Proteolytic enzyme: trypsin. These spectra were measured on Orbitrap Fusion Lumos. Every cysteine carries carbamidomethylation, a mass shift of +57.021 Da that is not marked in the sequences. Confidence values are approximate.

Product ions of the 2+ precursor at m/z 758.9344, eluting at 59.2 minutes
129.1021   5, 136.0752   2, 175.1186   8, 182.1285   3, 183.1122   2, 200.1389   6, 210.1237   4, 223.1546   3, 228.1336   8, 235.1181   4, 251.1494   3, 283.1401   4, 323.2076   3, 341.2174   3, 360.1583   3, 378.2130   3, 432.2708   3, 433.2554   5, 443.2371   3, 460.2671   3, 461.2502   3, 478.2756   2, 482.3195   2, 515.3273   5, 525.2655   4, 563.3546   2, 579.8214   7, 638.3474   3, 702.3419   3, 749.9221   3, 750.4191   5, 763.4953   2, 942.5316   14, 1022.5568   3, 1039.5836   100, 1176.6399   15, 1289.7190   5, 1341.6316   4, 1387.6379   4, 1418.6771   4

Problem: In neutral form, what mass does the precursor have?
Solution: The value is 1515.854 Da, the product of (m/z − 1.00728) and 2.

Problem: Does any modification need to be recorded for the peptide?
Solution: None.

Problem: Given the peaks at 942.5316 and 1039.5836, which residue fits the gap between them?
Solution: Difference 97.0520, in line with proline (P) (residue mass 97.0528).

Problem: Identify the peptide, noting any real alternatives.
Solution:
#1 QVIHPGQIEIVQR - 0.99

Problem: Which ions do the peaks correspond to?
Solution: y1 175.1186, a2 200.1389, b2-H2O 210.1237, internal-IH-CO 223.1546, b2 228.1336, internal-HP 235.1181, internal-IH 251.1494, internal-PGQ 283.1401, b3-H2O 323.2076, b3 341.2174, b4-H2O 460.2671, b4-NH3 461.2502, b4 478.2756, y4 515.3273, internal-PGQIE 525.2655, y10-H2O(2+) 579.8214, internal-PGQIEI 638.3474, p-H2O(2+) 749.9221, p-NH3(2+) 750.4191, y8 942.5316, y9-NH3 1022.5568, y9 1039.5836, y10 1176.6399, y11 1289.7190

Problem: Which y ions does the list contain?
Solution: y1, y4, y8, y9, y10 and y11.